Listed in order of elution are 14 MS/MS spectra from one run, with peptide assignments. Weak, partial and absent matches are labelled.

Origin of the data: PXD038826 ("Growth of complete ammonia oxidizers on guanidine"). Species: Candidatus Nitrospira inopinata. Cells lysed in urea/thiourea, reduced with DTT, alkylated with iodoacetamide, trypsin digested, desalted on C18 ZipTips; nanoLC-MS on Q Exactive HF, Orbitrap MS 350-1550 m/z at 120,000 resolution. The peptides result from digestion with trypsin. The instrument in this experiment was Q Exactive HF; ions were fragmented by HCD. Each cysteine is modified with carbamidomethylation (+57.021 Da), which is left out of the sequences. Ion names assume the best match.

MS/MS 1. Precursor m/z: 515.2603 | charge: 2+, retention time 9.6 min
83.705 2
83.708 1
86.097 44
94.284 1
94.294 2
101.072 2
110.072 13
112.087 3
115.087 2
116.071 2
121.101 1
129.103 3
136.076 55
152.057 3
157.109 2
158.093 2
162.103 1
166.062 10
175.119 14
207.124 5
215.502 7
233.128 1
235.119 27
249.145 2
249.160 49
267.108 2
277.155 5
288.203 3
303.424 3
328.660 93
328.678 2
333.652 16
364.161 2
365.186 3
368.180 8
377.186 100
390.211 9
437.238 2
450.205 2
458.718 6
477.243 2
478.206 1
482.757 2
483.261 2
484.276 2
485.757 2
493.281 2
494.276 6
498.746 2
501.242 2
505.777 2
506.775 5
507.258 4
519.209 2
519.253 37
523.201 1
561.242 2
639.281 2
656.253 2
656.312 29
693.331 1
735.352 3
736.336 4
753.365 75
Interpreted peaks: 175.119 y1, 390.211 y3, 519.253 y4, 656.312 y5, 328.660 y5++, 753.365 y6, 377.186 y6++, 458.718 y7++, 277.155 b2, 157.109 y1-H2O, 158.093 y1-NH3, 501.242 y4-H2O, 639.281 y5-NH3, 735.352 y6-H2O, 368.180 y6-H2O++, 450.205 y7-NH3++, 736.336 b6-H2O, 249.160 a2, 207.124 int PH-CO, 235.119 int PH, 267.108 int HE, 364.161 int PHE, 478.206 int PHEN, 86.097 imm(L/I), 110.072 imm(H), 112.087 imm(R-NH3), 136.076 imm(Y)
Best hit: IYPHENTR
P(correct): 99%
Bonds covered: 6 of 7

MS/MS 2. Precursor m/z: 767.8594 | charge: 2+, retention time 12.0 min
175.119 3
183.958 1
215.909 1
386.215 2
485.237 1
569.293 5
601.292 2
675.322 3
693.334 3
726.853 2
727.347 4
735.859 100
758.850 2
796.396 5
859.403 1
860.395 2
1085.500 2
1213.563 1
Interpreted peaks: 175.119 y1, 860.395 y7, 601.292 y10++, 675.322 b6, 859.403 b8, 1085.500 b10, 1213.563 b11, 386.215 y3-CH4SO, 796.396 y7-CH4SO, 569.293 y10-CH4SO++, 735.859 parent-CH4SO++, 758.850 parent-H2O++
Best hit: FGEGQRPSPEQM(+15.99)R
P(correct): 90%
Bonds covered: 6 of 12

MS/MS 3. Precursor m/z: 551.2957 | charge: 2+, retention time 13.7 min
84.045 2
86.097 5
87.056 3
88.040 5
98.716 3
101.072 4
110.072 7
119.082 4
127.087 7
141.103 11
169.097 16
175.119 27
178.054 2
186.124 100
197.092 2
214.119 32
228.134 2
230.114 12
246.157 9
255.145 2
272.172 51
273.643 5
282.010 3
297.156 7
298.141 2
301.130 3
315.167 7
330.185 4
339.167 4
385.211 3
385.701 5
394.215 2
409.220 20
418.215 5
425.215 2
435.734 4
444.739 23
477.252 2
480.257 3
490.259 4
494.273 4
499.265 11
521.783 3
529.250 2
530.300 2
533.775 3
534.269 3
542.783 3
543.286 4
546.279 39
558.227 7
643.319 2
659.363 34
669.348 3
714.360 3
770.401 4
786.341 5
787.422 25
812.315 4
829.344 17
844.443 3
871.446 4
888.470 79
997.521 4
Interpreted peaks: 175.119 y1, 246.157 y2, 409.220 y3, 546.279 y4, 273.643 y4++, 659.363 y5, 330.185 y5++, 787.422 y6, 394.215 y6++, 888.470 y7, 444.739 y7++, 494.273 y8++, 214.119 b2, 315.167 b3, 529.250 y4-NH3, 770.401 y6-NH3, 385.701 y6-NH3++, 871.446 y7-NH3, 435.734 y7-H2O++, 197.092 b2-NH3, 297.156 b3-H2O, 298.141 b3-NH3, 425.215 b4-H2O, 87.056 a1, 186.124 a2, 542.783 parent-NH3++, 230.114 int TQ, 301.130 int HY, 480.257 int TQLH, 84.045 imm(Q-NH3), 86.097 imm(L/I), 101.072 imm(Q), 110.072 imm(H), 543.286 parent-NH3++ iso1
Best hit: NVTQLHYAR
P(correct): 99%
Bonds covered: 8 of 8

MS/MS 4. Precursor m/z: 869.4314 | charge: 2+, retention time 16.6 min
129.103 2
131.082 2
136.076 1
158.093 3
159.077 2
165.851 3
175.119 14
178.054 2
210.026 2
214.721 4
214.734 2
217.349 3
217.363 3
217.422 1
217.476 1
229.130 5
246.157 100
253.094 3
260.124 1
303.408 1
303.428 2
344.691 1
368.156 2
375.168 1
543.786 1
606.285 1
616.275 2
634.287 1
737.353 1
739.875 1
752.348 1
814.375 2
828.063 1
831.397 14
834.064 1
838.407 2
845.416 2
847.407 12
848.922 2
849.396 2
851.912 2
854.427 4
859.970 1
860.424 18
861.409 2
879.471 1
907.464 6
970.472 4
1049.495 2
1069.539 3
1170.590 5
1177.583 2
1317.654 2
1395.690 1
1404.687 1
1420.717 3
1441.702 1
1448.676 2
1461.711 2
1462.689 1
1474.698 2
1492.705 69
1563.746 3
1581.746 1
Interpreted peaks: 175.119 y1, 246.157 y2, 606.285 y6, 831.397 y8, 543.786 y10++, 739.875 y14++, 159.077 b2, 260.124 b3, 907.464 b9, 1492.705 b15, 1563.746 b16, 158.093 y1-NH3, 229.130 y2-NH3, 814.375 y8-NH3, 970.472 y9-NH3, 1069.539 y10-NH3, 1170.590 y11-NH3, 1317.654 y12-NH3, 1404.687 y13-NH3, 1461.711 y14-NH3, 634.287 b7-H2O, 1474.698 b15-H2O, 131.082 a2, 879.471 a9, 860.424 parent-H2O++
Best hit: SATGSFTVRPQASSDAR
P(correct): 90%
Bonds covered: 7 of 16

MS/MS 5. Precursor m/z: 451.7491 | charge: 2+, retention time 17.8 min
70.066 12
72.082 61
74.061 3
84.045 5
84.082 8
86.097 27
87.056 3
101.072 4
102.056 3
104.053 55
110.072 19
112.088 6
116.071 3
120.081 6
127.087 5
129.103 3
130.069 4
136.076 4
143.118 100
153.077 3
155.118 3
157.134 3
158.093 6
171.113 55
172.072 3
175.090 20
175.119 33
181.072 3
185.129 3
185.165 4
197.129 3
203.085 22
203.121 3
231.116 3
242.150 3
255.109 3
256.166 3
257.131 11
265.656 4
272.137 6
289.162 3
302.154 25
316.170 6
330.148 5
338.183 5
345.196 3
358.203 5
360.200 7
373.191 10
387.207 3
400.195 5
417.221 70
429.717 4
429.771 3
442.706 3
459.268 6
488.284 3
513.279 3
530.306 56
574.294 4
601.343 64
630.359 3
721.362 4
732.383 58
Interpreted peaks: 175.119 y1, 289.162 y2, 360.200 y3, 417.221 y4, 530.306 y5, 265.656 y5++, 601.343 y6, 732.383 y7, 171.113 b2, 302.154 b3, 373.191 b4, 158.093 y1-NH3, 272.137 y2-NH3, 400.195 y4-NH3, 513.279 y5-NH3, 143.118 a2, 345.196 a4, 157.134 int AL-CO, 175.090 int MA-CO, 185.129 int AL, 203.085 int MA, 203.121 int VM-CO, 231.116 int VM, 242.150 int ALG, 316.170 int MAL, 72.082 imm(V), 86.097 imm(L/I), 87.056 imm(N), 104.053 imm(M), 112.088 imm(R-NH3)
Best hit: AVMALGANR
P(correct): 99%
Bonds covered: 7 of 8

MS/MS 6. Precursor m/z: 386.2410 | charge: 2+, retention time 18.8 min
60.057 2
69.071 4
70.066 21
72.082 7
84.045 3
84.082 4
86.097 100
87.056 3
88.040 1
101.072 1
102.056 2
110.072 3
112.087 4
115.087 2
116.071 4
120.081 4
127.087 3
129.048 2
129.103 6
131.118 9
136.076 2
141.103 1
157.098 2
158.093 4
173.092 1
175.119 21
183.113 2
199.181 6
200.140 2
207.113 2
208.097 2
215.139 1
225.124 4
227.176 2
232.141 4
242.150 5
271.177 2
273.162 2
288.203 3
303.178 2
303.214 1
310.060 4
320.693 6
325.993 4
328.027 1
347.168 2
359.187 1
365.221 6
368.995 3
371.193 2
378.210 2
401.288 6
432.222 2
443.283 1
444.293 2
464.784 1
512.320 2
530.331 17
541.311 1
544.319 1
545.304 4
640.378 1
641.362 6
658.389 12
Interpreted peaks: 175.119 y1, 303.178 y3, 432.222 y4, 545.304 y5, 658.389 y6, 227.176 b2, 158.093 y1-NH3, 640.378 y6-H2O, 641.362 y6-NH3, 320.693 y6-H2O++, 199.181 a2, 371.193 int IEGA, 84.045 imm(E-H2O), 86.097 imm(L/I), 102.056 imm(E), 112.087 imm(R-NH3)
Best hit: LIIEGAR
P(correct): 95%
Bonds covered: 5 of 6

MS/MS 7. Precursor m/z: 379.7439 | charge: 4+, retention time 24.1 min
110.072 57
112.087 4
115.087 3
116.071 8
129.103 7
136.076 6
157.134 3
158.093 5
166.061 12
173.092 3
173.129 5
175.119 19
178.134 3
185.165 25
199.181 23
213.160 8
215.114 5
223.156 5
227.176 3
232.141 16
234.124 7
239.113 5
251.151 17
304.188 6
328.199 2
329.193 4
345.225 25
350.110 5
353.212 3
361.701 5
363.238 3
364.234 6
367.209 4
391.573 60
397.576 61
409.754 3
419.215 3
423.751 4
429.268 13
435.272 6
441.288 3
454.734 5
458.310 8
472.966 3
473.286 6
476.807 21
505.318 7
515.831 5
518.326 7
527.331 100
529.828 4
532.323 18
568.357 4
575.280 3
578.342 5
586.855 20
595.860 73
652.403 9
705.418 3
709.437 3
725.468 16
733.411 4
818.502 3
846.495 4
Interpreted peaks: 175.119 y1, 232.141 y2, 345.225 y3, 458.310 y4, 725.468 y7, 363.238 y7++, 441.288 y8++, 476.807 y9++, 527.331 y10++, 595.860 y11++, 397.576 y11+++, 652.403 y12++, 435.272 y12+++, 472.966 y13+++, 213.160 b2, 473.286 b9++, 529.828 b10++, 158.093 y1-NH3, 215.114 y2-NH3, 328.199 y3-NH3, 518.326 y10-H2O++, 586.855 y11-H2O++, 185.165 a2, 173.092 int TA, 199.181 int II-CO, 223.156 int IH-CO, 227.176 int II, 239.113 int HT, 251.151 int IH, 329.193 int TAR, 364.234 int IIH, 110.072 imm(H), 112.087 imm(R-NH3)
Best hit: VIIHTARPGIIIGR
P(correct): 99%
Bonds covered: 12 of 13

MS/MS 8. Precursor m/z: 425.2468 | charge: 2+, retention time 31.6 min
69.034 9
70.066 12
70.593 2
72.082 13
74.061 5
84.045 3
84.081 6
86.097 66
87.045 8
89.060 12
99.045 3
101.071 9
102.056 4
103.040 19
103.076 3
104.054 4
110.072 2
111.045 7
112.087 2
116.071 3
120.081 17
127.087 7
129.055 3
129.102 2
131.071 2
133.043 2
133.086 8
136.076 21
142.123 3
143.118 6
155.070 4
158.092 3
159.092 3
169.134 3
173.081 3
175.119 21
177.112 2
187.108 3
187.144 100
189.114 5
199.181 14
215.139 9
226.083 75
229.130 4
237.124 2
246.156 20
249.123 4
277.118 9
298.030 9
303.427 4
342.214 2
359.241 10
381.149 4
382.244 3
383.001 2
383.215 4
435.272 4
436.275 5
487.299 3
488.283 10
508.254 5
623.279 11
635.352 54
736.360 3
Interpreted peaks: 175.119 y1, 246.156 y2, 359.241 y3, 488.283 y4, 635.352 y5, 215.139 b2, 158.092 y1-NH3, 229.130 y2-NH3, 342.214 y3-NH3, 74.061 a1, 187.144 a2, 249.123 int FE-CO, 277.118 int FE, 84.045 imm(E-H2O), 86.097 imm(L/I), 102.056 imm(E), 112.087 imm(R-NH3), 120.081 imm(F)
Best hit: TIFEIAR
P(correct): 80%
Close rivals: other - 20%

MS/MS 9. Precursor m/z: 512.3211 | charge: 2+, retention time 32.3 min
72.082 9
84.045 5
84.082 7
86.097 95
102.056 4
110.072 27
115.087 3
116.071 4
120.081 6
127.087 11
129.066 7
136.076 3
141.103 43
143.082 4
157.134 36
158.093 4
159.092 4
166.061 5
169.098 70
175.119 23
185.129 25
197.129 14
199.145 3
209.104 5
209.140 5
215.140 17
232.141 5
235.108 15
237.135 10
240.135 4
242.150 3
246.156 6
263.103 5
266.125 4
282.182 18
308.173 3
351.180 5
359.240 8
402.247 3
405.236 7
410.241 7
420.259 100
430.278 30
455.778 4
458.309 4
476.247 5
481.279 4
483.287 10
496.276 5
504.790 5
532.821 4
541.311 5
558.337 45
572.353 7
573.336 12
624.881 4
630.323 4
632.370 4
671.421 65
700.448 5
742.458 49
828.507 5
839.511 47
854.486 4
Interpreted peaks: 175.119 y1, 246.156 y2, 359.240 y3, 430.278 y4, 558.337 y5, 671.421 y6, 742.458 y7, 839.511 y8, 420.259 y8++, 455.778 y9++, 185.129 b2, 282.182 b3, 158.093 y1-NH3, 541.311 y5-NH3, 157.134 a2, 141.103 int AP-CO, 169.098 int AP, 240.135 int APA, 242.150 int LQ, 410.241 int PALQ, 481.279 int PALQA, 84.045 imm(Q-NH3), 86.097 imm(L/I)
Best hit: IAPALQALAR
P(correct): 99%
Bonds covered: 9 of 9

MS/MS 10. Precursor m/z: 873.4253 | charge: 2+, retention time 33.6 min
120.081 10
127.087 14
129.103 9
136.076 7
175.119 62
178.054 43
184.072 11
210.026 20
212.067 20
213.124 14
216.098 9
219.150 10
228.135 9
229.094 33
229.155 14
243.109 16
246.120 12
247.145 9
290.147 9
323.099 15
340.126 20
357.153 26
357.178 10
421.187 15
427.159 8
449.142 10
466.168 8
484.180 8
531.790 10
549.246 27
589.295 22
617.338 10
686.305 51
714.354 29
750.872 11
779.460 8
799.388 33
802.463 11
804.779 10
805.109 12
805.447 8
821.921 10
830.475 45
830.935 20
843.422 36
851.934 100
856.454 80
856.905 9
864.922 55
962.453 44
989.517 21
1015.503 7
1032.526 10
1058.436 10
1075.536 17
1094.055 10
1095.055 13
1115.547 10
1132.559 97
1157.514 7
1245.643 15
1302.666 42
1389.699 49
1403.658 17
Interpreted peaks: 175.119 y1, 290.147 y2, 421.187 y3, 549.246 y4, 686.305 y5, 799.388 y6, 962.453 y7, 1075.536 y8, 1132.559 y9, 1245.643 y10, 1302.666 y11, 1389.699 y12, 229.094 b2, 357.153 b3, 750.872 y13-NH3++, 212.067 b2-NH3, 340.126 b3-NH3, 427.159 b4-NH3, 484.180 b5-NH3, 216.098 int QS, 228.135 int GIG, 243.109 int NQ, 136.076 imm(Y)
Best hit: NNQSGIGLYLHQMDR
P(correct): 99%
Bonds covered: 13 of 14

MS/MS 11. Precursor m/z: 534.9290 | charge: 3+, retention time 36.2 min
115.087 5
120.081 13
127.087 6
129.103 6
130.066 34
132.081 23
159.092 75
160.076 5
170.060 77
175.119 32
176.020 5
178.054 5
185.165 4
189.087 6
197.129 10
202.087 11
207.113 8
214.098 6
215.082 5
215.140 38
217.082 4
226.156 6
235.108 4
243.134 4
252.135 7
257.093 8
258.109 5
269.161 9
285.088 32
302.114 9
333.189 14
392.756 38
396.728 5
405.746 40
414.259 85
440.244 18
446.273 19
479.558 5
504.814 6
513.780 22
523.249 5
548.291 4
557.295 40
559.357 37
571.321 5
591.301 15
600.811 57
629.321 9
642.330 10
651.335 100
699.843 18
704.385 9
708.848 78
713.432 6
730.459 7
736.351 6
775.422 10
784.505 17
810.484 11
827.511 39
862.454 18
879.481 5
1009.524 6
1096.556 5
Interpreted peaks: 175.119 y1, 396.728 y6++, 879.481 y7, 440.244 y7++, 513.780 y8++, 557.295 y9++, 600.811 y10++, 651.335 y11++, 708.848 y12++, 302.114 b2, 591.301 y4-NH3, 704.385 y5-NH3, 775.422 y6-NH3, 862.454 y7-NH3, 1009.524 y8-NH3, 1096.556 y9-NH3, 548.291 y9-H2O++, 642.330 y11-H2O++, 699.843 y12-H2O++, 189.087 int TS, 207.113 int SF-CO, 217.082 int DT, 235.108 int SF, 120.081 imm(F), 159.092 imm(W)
Best hit: WDTSSFSAINYRR
P(correct): 99%
Bonds covered: 8 of 12

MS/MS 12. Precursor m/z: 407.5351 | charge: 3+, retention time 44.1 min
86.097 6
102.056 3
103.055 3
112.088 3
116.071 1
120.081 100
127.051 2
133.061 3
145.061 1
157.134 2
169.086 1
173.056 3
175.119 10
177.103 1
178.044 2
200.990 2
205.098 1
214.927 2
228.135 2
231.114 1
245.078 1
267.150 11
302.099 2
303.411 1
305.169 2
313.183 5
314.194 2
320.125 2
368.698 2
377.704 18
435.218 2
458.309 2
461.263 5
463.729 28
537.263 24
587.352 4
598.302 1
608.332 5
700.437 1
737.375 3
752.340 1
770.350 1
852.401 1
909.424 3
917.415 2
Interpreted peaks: 175.119 y1, 313.183 y4++, 377.704 y5++, 435.218 y6++, 463.729 y7++, 537.263 y8++, 314.194 y2-NH3, 461.263 y3-NH3, 608.332 y4-NH3, 737.375 y5-NH3, 368.698 y5-H2O++, 852.401 y6-NH3, 909.424 y7-NH3, 267.150 a2, 145.061 int GD-CO, 173.056 int GD, 177.103 int FG-CO, 205.098 int FG, 245.078 int DE, 302.099 int GDE, 320.125 int FGD, 102.056 imm(E), 112.088 imm(R-NH3), 120.081 imm(F)
Best hit: FFGDEFFRR
P(correct): 99%
Bonds covered: 6 of 8

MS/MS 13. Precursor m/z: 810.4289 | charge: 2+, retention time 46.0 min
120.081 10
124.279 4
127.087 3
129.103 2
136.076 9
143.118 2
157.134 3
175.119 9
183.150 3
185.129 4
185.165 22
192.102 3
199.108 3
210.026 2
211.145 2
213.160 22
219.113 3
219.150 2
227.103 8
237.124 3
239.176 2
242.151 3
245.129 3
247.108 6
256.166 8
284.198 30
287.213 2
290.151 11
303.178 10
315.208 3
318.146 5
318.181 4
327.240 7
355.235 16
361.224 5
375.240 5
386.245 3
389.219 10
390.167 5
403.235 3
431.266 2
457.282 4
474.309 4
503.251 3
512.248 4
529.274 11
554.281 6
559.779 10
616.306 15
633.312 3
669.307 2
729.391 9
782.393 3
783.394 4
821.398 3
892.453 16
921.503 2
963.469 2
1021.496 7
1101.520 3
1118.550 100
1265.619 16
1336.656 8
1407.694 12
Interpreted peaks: 175.119 y1, 303.178 y2, 529.274 y4, 616.306 y5, 729.391 y6, 892.453 y7, 1021.496 y8, 1118.550 y9, 559.779 y9++, 1265.619 y10, 633.312 y10++, 1336.656 y11, 1407.694 y12, 213.160 b2, 284.198 b3, 355.235 b4, 512.248 y4-NH3, 1101.520 y9-NH3, 185.165 a2, 327.240 a4, 157.134 int IA-CO, 185.129 int IA, 199.108 int PE-CO, 219.113 int AF, 227.103 int PE, 245.129 int FP, 256.166 int IAA, 290.151 int AAF, 390.167 int PEY, 403.235 int IAAF, 503.251 int PEYL, 120.081 imm(F), 136.076 imm(Y)
Best hit: VIAAFPEYLSPEQR
P(correct): 99%
Bonds covered: 11 of 13

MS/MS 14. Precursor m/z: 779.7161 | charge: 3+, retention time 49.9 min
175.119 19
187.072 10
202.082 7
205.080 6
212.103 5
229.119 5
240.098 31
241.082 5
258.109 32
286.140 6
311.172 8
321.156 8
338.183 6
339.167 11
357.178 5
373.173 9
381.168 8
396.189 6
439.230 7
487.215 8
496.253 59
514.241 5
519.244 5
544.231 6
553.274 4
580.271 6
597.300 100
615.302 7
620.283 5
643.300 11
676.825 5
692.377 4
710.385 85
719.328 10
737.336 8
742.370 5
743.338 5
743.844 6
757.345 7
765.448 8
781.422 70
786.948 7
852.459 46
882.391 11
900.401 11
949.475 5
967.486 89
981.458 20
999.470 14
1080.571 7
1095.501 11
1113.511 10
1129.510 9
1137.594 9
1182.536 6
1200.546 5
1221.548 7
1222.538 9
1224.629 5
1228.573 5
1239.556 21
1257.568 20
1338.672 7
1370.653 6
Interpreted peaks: 175.119 y1, 338.183 y2, 439.230 y3, 496.253 y4, 597.300 y5, 710.385 y6, 781.422 y7, 852.459 y8, 967.486 y9, 1080.571 y10, 1137.594 y11, 1224.629 y12, 1338.672 y13, 258.109 b2, 357.178 b3, 737.336 b6, 900.401 b7, 999.470 b8, 1113.511 b9, 1200.546 b10, 1257.568 b11, 1370.653 b12, 743.338 b13++, 321.156 y2-NH3, 580.271 y5-NH3, 692.377 y6-H2O, 949.475 y9-H2O, 240.098 b2-H2O, 241.082 b2-NH3, 339.167 b3-H2O, 396.189 b4-H2O, 719.328 b6-H2O, 882.391 b7-H2O, 981.458 b8-H2O, 1095.501 b9-H2O, 1182.536 b10-H2O, 1239.556 b11-H2O, 620.283 b11-H2O++, 676.825 b12-H2O++, 187.072 int DA, 202.082 int NS, 229.119 int ID, 286.140 int GID, 373.173 int SGID, 381.168 int GWH, 514.241 int HYVN, 544.231 int GWHY, 743.844 b13++ iso1
Best hit: EQVGWHYVNSGIDAALTGTYR
P(correct): 99%
Bonds covered: 17 of 20